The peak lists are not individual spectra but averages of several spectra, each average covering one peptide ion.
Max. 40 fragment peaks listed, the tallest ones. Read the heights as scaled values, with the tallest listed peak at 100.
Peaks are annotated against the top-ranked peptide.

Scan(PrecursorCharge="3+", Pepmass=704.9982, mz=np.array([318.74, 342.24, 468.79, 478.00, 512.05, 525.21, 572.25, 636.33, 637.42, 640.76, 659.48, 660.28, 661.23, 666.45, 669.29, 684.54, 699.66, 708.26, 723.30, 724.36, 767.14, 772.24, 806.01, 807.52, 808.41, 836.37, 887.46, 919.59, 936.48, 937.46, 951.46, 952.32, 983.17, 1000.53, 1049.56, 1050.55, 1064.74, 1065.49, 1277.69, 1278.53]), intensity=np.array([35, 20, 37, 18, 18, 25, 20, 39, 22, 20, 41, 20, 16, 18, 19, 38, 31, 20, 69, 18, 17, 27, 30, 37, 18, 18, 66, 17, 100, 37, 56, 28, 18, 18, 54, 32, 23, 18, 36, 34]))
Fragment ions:
- y5, 636.33
- y5(2+), 318.74
- y6, 723.30
- y7, 836.37
- y8, 951.46
- b7, 708.26
- b8, 807.52
- b9, 936.48
- b9(2+), 468.79
- b10, 1049.56
- b10(2+), 525.21
- b12, 1277.69
- y6 iso1, 724.36
- b8 iso1, 808.41
- b9 iso1, 937.46
- y8 iso1, 952.32
- b10 iso1, 1050.55
- b12 iso1, 1278.53
Peptide call: NHLN(deam)GNGVEIIDISPM(ox)GC(cam)R
Posterior probability: 40%
Runners-up: NHLNGN(deam)GVEIIDISPM(ox)GC(cam)R (40%); N(deam)HLNGNGVEIIDISPM(ox)GC(cam)R (10%)
From protein: S-ribosylhomocysteine lyase (luxS, P45578)
Taxon: Escherichia coli

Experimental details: The specimen is from Escherichia coli. Acquired with HCD fragmentation. The fragment scans are low resolution (about ±0.5 m/z).